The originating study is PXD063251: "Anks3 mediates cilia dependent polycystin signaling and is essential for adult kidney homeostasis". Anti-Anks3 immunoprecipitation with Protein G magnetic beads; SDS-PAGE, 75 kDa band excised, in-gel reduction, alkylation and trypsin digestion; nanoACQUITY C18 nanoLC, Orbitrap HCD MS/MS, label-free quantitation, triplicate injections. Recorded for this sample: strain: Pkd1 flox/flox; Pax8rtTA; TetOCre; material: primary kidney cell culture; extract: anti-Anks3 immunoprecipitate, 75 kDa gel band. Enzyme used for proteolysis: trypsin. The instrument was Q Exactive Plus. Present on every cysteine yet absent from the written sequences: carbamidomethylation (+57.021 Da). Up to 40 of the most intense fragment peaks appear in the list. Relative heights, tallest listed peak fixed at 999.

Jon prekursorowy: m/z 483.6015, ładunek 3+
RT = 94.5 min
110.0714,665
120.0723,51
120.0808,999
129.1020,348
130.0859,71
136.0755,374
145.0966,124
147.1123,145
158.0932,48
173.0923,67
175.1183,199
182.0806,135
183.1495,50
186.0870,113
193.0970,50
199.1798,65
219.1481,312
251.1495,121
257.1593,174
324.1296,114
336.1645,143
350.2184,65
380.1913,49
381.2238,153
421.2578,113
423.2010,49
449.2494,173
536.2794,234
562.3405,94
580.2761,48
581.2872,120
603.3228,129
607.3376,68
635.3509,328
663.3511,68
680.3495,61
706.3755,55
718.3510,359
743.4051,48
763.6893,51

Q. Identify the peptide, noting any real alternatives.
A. VLHADVAPTHILY, probability 99%

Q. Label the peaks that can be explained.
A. immonium H at 110.0714, immonium Y at 136.0755, y_1 at 182.0806, internal HAD at 324.1296, internal PTH at 336.1645, b_3 at 350.2184, b_4 at 421.2578, internal PTHI at 449.2494, b_5 at 536.2794, b_6 at 635.3509, b_7 at 706.3755, y_6 at 743.4051

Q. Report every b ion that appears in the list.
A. b3, b4, b5, b6 and b7.

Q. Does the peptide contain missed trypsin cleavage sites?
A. It has none.

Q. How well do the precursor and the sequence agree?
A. Referenced to the computed m/z of 483.6014, the error is +0.2 ppm.

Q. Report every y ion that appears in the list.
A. y1 and y6.